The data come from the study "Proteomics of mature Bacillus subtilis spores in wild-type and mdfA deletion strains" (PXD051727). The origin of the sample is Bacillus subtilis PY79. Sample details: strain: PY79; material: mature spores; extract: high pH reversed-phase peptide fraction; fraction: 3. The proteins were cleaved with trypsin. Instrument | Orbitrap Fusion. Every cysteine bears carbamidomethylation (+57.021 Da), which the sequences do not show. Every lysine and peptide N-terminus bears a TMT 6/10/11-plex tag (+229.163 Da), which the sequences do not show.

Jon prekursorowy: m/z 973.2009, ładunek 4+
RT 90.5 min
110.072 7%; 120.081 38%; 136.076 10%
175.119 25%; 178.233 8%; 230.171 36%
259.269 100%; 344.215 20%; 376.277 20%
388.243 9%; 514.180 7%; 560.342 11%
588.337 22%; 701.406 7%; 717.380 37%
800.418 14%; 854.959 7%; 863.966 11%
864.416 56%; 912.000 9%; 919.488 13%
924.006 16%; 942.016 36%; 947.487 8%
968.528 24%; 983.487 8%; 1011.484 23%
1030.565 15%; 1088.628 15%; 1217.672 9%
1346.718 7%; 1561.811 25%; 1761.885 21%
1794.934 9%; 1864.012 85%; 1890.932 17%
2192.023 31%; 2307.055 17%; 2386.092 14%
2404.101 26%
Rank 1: NPFEM[+15.9949]FFGGSQPNGEDEAESQEEANIEEKR (highly likely)
Modifications: oxidation on M5
Molecular formula: C160[13C]8H251N41[15N]2O61S
Monoisotopic mass: 3888.7790 Da
Cleavages seen: 13 of 29
Protein: ATP-dependent protease ATPase subunit ClpY (clpY, P39778)
Protein positions: 149-178
Measured neutral mass: 3888.774 Da
Order not fixed by the main ion series: P2-F3, F7-N13, G14-D16, A18-E19, S20-Q21, A24-K29
Ions assigned:
110.072 7% <?>; 120.081 38% <imm(F)>; 136.076 10% <?>
175.119 25% <y(1)>; 178.233 8% <?>; 230.171 36% <cleaved tag>
259.269 100% <?>; 344.215 20% <b(1)>; 376.277 20% <?>
388.243 9% <?>; 514.180 7% <?>; 560.342 11% <a(3)>
588.337 22% <b(3)>; 701.406 7% <?>; 717.380 37% <b(4)>
800.418 14% <b(5)-CH4SO>; 854.959 7% <?>; 863.966 11% <?>
864.416 56% <b(5)>; 912.000 9% <?>; 919.488 13% <?>
924.006 16% <?>; 942.016 36% <?>; 947.487 8% <b(6)-CH4SO>
968.528 24% <?>; 983.487 8% <a(6)>; 1011.484 23% <b(6)>
1030.565 15% <?>; 1088.628 15% <y(7)>; 1217.672 9% <y(8)>
1346.718 7% <y(9)>; 1561.811 25% <y(11)>; 1761.885 21% <y(13)>
1794.934 9% <?>; 1864.012 85% <?>; 1890.932 17% <y(14)>
2192.023 31% <y(17)>; 2307.055 17% <?>; 2386.092 14% <y(19)-NH3>
2404.101 26% <?>